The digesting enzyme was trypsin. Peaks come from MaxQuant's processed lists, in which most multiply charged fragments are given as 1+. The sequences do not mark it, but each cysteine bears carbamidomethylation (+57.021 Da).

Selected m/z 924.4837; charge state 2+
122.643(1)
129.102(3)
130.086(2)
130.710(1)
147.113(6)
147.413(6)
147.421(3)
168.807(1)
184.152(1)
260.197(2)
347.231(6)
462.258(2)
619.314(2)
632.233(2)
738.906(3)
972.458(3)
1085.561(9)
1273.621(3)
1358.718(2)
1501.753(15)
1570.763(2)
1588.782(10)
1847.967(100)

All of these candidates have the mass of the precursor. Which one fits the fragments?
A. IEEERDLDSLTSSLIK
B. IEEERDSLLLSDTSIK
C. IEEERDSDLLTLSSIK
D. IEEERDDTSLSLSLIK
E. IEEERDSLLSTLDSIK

Option E. Matched b and y fragment ions: 4 for A, 8 for B, 6 for C, 4 for D and 10 for E.

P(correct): 99%
Fragment assignments: 129.102 = y1-H2O | 130.086 = y1-NH3 | 147.113 = y1 | 260.197 = y2 | 347.231 = y3 | 462.258 = y4 | 738.906 = y13²⁺ | 972.458 = b8 | 1085.561 = b9 | 1273.621 = b11 | 1501.753 = b13 | 1570.763 = b14-H2O | 1588.782 = b14 | 1847.967 = prec